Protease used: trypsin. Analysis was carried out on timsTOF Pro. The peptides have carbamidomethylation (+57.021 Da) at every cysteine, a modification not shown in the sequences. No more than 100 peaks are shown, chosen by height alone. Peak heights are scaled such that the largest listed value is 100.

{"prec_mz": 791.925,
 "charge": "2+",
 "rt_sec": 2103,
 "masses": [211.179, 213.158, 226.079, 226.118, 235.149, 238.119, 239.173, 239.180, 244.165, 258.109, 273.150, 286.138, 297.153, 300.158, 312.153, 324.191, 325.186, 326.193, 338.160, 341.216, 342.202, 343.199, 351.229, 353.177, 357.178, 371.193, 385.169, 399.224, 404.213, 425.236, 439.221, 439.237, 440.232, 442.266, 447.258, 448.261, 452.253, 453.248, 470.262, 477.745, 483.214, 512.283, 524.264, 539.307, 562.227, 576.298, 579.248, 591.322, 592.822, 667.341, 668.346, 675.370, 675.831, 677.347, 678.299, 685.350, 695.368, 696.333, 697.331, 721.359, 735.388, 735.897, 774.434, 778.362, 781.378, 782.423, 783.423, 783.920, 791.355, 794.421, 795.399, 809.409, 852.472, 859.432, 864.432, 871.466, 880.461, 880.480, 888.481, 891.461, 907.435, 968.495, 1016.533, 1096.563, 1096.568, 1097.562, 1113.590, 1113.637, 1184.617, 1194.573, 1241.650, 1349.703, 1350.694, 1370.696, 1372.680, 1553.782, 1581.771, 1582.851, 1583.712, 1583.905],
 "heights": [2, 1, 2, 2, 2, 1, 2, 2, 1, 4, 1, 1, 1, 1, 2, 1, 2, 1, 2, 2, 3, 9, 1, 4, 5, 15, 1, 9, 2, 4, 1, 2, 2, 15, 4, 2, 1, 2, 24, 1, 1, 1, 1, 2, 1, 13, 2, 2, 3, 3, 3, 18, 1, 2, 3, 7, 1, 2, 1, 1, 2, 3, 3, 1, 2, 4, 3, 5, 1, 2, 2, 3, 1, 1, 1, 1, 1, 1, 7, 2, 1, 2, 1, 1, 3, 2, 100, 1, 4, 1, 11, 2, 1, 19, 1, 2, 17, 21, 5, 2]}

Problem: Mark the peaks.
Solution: 1113.590 is y10+, 470.262 is b5+, 1582.851 is prec+, 1370.696 is y13+, 675.370 is y6+, 442.266 is a5+, 576.298 is y5+, 1241.650 is y12+, 399.224 is b4+, 888.481 is y8+, 357.178 is VEGA internal, 1184.617 is y11+, 447.258 is y4+, 258.109 is EGA internal, 774.434 is y7+, 809.409 is b8+, 667.341 is PQNVVE internal, 342.202 is b3+, 592.822 is y11++, 668.346 is PQNVVE internal 13C, 735.388 is y14++, 448.261 is y4+ 13C, 1349.703 is b13+, 891.461 is b9-NH3+, 226.118 is PQ internal, 677.347 is y13-NH3++, 452.253 is b5-H2O+, 297.153 is APQ internal, 1016.533 is y9+, 286.138 is VEG internal, 695.368 is b7+, 213.158 is b2+, 1096.563 is y10-NH3+, 871.466 is y8-NH3+, 324.191 is b3-H2O+

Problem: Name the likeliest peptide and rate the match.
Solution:
1. LVEGAPQNVVENVSK | almost certain, 99%

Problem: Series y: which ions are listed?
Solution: y4, y5, y6, y7, y8, y9, y10, y11, y12, y13 and y14.

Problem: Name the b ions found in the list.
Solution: b2, b3, b4, b5, b7, b8 and b13.

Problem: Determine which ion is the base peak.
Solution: The peak at m/z 1113.590 is y10+: the last 10 residues (PQNVVENVSK), charge 1+.

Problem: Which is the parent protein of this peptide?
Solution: Large ribosomal subunit protein bL12 (rplL, B8GZW2), residues 93 to 107.